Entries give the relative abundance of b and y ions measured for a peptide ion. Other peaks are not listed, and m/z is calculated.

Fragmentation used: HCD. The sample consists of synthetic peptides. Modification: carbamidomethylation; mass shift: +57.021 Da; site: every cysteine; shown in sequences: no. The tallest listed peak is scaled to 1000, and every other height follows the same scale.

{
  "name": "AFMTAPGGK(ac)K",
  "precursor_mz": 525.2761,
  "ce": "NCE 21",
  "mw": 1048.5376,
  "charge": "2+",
  "msms": [[147.1128, 30, "y1+"], [219.1128, 450, "b2+"], [300.1792, 10, "y6++"], [350.1533, 130, "b3+"], [416.2233, 410, "y8++"], [431.2613, 20, "y4+"], [451.2010, 130, "b4+"], [489.7575, 70, "y9++"], [522.2381, 190, "b5+"], [528.3140, 1000, "y5+"], [599.3511, 310, "y6+"], [700.3988, 610, "y7+"], [831.4393, 570, "y8+"], [903.4393, 20, "b9+"]]
}

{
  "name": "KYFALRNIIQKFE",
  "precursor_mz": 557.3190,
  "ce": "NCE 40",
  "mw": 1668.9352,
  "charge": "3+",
  "msms": [[148.0604, 647, "y1+"], [292.1656, 176, "b2+"], [295.1288, 1000, "y2+"], [423.2238, 412, "y3+"], [439.2340, 118, "b3+"], [447.2532, 118, "b7++"], [503.7953, 176, "b8++"], [551.2824, 59, "y4+"], [560.3373, 59, "b9++"], [616.3615, 294, "y10++"], [624.3666, 59, "b10++"], [689.8957, 176, "y11++"], [1006.5833, 59, "b8+"]]
}

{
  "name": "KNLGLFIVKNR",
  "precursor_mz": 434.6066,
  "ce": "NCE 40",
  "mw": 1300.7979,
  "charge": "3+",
  "msms": [[175.1190, 360, "y1+"], [209.1321, 20, "y3++"], [243.1452, 80, "b2+"], [258.6663, 60, "y4++"], [289.1619, 230, "y2+"], [315.2083, 40, "y5++"], [356.2292, 40, "b3+"], [388.7425, 90, "y6++"], [413.2507, 90, "b4+"], [417.2568, 690, "y3+"], [445.2845, 10, "y7++"], [473.7953, 40, "y8++"], [516.3253, 1000, "y4+"], [526.3348, 180, "b5+"], [530.3373, 20, "y9++"], [629.4093, 430, "y5+"], [673.4032, 110, "b6+"], [776.4777, 250, "y6+"], [786.4872, 30, "b7+"], [889.5618, 40, "y7+"], [946.5833, 170, "y8+"]]
}

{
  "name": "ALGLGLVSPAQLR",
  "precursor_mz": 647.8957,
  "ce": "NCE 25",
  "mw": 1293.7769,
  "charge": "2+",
  "msms": [[175.1190, 20, "y1+"], [185.1284, 70, "b2+"], [242.1499, 270, "b3+"], [288.2030, 20, "y2+"], [355.2340, 140, "b4+"], [412.2554, 170, "b5+"], [470.7823, 20, "y9++"], [525.3395, 270, "b6+"], [527.3244, 60, "y10++"], [555.8351, 60, "y11++"], [584.3515, 350, "y5+"], [612.3771, 40, "y12++"], [624.4079, 190, "b7+"], [671.3835, 1000, "y6+"], [711.4399, 70, "b8+"], [770.4519, 820, "y7+"], [883.5359, 190, "y8+"], [940.5574, 740, "y9+"], [1053.6415, 30, "y10+"], [1110.6630, 110, "y11+"]]
}